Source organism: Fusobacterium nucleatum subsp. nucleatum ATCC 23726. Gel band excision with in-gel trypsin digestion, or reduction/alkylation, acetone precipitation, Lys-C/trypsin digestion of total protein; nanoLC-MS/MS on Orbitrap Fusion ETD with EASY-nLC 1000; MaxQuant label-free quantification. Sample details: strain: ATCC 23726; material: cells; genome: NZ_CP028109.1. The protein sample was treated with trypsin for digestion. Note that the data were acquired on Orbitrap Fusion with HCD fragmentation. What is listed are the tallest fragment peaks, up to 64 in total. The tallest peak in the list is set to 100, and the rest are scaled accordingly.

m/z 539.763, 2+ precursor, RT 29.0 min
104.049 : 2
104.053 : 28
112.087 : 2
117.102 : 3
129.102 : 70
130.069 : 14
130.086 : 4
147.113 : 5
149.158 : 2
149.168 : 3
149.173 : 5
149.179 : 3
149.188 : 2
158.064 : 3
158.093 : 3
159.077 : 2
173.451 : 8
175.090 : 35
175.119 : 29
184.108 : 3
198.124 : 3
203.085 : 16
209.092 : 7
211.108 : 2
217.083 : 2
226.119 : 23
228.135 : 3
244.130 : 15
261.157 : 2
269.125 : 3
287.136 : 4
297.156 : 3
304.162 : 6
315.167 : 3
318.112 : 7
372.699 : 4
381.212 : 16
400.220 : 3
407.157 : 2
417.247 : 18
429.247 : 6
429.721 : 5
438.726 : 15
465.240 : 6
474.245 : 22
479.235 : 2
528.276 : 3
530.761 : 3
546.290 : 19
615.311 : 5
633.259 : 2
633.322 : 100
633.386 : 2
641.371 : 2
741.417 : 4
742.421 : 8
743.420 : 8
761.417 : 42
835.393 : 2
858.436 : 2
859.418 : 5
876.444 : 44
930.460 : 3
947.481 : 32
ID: MADKSEIER, secure, 99%
Calculated monoisotopic mass: 1077.5125 Da; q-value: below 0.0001; Protein match: Peptidase C26 (HMPREF0397_0372, D5RAY7); Position in protein: 168-176; Organism: Fusobacterium nucleatum
Peak labels: 104.053 [immonium M]; 112.087 [immonium R-NH3]; 158.093 [y(1)-NH3]; 175.090 [a(2)]; 175.119 [y(1)]; 203.085 [b(2)]; 217.083 [int. SE]; 244.130 [int. DK]; 287.136 [y(2)-NH3]; 304.162 [y(2)]; 315.167 [int. ADK]; 318.112 [b(3)]; 372.699 [y(6)-NH3++]; 381.212 [y(6)++]; 400.220 [y(3)-NH3]; 417.247 [y(3)]; 429.721 [y(7)-H2O++]; 438.726 [y(7)++]; 465.240 [y(8)-H2O++]; 474.245 [y(8)++]; 528.276 [y(4)-H2O]; 530.761 [prec-H2O++]; 546.290 [y(4)]; 615.311 [y(5)-H2O]; 633.322 [y(5)]; 761.417 [y(6)]; 858.436 [y(7)-H2O]; 859.418 [y(7)-NH3]; 876.444 [y(7)]; 930.460 [y(8)-NH3]; 947.481 [y(8)]